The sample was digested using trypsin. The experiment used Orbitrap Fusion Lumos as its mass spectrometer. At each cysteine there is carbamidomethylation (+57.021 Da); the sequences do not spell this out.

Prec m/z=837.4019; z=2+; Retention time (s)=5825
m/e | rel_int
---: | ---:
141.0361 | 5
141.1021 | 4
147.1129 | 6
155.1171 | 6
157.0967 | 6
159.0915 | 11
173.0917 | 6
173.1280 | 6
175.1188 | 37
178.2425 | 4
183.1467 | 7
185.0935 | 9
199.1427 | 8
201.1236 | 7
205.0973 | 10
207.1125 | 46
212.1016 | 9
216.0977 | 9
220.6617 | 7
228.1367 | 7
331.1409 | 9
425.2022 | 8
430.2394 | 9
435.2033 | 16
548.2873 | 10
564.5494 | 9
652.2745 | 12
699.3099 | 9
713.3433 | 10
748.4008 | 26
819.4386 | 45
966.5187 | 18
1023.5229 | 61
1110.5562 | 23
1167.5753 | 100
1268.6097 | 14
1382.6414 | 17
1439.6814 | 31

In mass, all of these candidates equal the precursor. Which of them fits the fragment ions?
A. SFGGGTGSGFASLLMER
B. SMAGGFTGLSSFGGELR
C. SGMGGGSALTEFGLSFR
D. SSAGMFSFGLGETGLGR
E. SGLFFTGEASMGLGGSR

It's A: SFGGGTGSGFASLLMER. Ion matches (b and y): 11 for A, 2 for B, 1 for C, 2 for D and 1 for E.

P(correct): 0.99
Annotation: [(173.1280, "internal-SL-CO"), (175.1188, "y1+"), (201.1236, "internal-SL"), (205.0973, "internal-FG"), (207.1125, "a2+"), (216.0977, "internal-GGT"), (331.1409, "b4-H2O+"), (435.2033, "y3+"), (548.2873, "y4+"), (748.4008, "y6+"), (819.4386, "y7+"), (966.5187, "y8+"), (1023.5229, "y9+"), (1110.5562, "y10+"), (1167.5753, "y11+"), (1268.6097, "y12+"), (1439.6814, "y15+")]